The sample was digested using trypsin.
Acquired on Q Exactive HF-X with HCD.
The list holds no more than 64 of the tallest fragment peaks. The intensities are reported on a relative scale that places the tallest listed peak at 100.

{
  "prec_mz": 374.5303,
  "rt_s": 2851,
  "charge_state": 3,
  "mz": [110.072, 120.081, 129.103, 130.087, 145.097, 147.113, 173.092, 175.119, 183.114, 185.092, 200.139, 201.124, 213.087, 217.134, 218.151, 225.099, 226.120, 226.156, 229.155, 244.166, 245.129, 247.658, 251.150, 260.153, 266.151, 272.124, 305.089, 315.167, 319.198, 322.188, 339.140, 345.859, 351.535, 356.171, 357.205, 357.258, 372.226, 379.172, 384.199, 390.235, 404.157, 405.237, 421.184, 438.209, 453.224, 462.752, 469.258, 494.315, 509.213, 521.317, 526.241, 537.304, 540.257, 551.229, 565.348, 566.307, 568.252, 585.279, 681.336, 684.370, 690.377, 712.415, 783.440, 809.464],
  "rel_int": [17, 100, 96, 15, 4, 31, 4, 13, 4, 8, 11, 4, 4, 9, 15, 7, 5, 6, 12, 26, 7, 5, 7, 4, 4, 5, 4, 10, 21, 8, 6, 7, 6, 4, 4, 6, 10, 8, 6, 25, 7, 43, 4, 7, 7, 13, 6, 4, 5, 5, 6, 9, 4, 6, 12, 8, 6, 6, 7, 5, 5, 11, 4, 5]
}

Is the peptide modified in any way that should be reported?
No, there is none to report.

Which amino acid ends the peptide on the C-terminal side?
Lysine, symbol K.

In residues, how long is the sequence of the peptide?
Peptide length = 10 residues.

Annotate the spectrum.
  147.11 y1 +K
  218.15 y2 +A
  319.20 y3 +T
  390.24 y4 +A
  537.30 y5 +F
  684.37 y6 +F
  783.44 y7 +V
  339.14 b3 +NSH
  438.21 b4 +V
  585.28 b5 +F
  129.10 y1-H2O
  130.09 y1-NH3
  200.14 y2-H2O
  201.12 y2-NH3
  372.23 y4-H2O
  260.15 y5-H2O++
  421.18 b4-NH3
  568.25 b5-NH3
  110.07 immonium H
  120.08 immonium F

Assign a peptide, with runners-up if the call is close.
  NSHVFFATAK: very high, 99%